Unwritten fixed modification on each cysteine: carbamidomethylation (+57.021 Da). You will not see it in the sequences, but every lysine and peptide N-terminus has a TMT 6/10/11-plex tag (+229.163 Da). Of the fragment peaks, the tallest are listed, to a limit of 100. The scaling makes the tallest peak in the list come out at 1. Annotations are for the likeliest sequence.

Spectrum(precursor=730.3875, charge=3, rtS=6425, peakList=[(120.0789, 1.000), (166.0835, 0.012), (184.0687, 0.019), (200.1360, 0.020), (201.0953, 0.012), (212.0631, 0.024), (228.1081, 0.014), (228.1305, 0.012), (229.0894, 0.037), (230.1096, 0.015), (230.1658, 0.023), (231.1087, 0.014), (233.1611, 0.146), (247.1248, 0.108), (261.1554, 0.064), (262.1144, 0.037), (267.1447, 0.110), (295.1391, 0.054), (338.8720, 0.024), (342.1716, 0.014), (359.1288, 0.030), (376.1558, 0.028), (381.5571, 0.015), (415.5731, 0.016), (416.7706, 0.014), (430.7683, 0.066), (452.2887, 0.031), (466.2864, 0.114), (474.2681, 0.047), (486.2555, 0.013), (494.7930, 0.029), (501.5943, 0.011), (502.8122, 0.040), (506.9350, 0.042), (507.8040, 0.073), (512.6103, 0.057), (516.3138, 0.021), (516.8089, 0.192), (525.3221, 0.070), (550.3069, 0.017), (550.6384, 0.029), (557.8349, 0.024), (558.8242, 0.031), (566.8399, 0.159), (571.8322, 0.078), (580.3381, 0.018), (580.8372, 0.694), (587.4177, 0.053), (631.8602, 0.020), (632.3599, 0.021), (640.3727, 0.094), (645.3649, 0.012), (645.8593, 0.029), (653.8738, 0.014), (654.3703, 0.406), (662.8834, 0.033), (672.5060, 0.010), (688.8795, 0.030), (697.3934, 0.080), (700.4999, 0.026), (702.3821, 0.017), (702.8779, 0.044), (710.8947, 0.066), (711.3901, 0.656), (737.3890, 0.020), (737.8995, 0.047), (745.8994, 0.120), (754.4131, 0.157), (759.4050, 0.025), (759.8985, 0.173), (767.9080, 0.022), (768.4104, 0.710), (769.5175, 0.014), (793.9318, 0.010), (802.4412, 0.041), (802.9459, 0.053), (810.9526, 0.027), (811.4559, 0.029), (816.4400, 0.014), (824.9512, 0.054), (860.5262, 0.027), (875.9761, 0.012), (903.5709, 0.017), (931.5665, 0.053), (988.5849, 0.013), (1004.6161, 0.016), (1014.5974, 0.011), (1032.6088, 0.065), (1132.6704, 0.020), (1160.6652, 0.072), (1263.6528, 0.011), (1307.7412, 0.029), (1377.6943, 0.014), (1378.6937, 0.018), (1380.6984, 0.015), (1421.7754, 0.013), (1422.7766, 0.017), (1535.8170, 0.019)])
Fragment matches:
m/z 247.12: y2
m/z 587.42: b1
m/z 700.50: b2
m/z 860.53: b3
m/z 430.77: b3++
m/z 931.57: b4
m/z 466.29: b4++
m/z 1032.61: b5
m/z 516.81: b5++
m/z 1160.67: b6
m/z 580.84: b6++
m/z 1307.74: b7
m/z 654.37: b7++
m/z 1421.78: b8
m/z 711.39: b8++
m/z 1535.82: b9
m/z 768.41: b9++
m/z 824.95: b10++
m/z 1014.60: b5-H2O
m/z 507.80: b5-H2O++
m/z 571.83: b6-H2O++
m/z 645.36: b7-H2O++
m/z 645.86: b7-NH3++
m/z 702.38: b8-H2O++
m/z 702.88: b8-NH3++
m/z 759.41: b9-H2O++
m/z 759.90: b9-NH3++
m/z 816.44: b10-NH3++
m/z 672.51: a2
m/z 903.57: a4
m/z 1004.62: a5
m/z 1132.67: a6
m/z 200.14: int(NI-CO)
m/z 201.10: int(NN-CO)
m/z 228.13: int(NI)
m/z 229.09: int(NN)
m/z 230.11: int(TQ)
m/z 233.16: int(IF-CO)
m/z 261.16: int(IF)
m/z 262.11: int(FN)
m/z 267.14: int(FF-CO)
m/z 295.14: int(FF)
m/z 342.17: int(NNI)
m/z 376.16: int(FNN)
m/z 120.08: immonium F
m/z 230.17: cleaved tag
m/z 1422.78: b8 M+1
Candidate peptides:
#1 KLCATQFNNIFFLD: 99%
Modifications: only the fixed ones
Precursor mass error: -16.0 ppm
Bonds covered: 11 of 13
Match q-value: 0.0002
Protein match: Vacuolar fusion protein CCZ1 homolog (Ccz1, Q8C1Y8)
Residues: 467-480
Protein's organism: Mus musculus
Stretches of unproven order: L13-D14

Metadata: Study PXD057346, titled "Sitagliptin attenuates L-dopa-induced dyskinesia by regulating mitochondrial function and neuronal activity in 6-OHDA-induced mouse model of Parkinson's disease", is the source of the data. The sample derives from Mus musculus. The sample: run type: fraction series; material: striatum; mixed conditions: vehicle + L-dopa and sitagliptin + L-dopa; fraction: fraction 03. Proteins were subjected to digestion with trypsin. Instrument used: Orbitrap Exploris 240. Fragmentation used: HCD.